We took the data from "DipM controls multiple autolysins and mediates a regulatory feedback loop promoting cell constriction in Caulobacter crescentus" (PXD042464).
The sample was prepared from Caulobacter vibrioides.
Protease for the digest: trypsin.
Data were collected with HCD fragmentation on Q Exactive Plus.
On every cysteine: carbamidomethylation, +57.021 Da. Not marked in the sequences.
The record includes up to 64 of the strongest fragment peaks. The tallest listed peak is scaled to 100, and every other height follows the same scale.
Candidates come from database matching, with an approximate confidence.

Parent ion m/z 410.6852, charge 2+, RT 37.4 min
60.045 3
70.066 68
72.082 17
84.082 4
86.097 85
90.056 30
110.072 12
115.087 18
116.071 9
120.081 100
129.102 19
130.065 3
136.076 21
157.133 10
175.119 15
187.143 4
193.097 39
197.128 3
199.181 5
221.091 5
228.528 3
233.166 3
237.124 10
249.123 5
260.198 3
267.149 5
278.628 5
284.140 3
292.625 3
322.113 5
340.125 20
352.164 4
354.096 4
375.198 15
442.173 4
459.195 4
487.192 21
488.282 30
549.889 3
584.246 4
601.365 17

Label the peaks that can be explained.
a1 60.045, immonium P 70.066, y1 90.056, immonium H 110.072, immonium F 120.081, y2 237.124, b5 2+ 292.625, b3-H2O 322.113, b3 340.125, a4 459.195, b4 487.192, b5 584.246

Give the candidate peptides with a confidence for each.
SDHFPFA (85%)

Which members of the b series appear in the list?
b3, b4 and b5.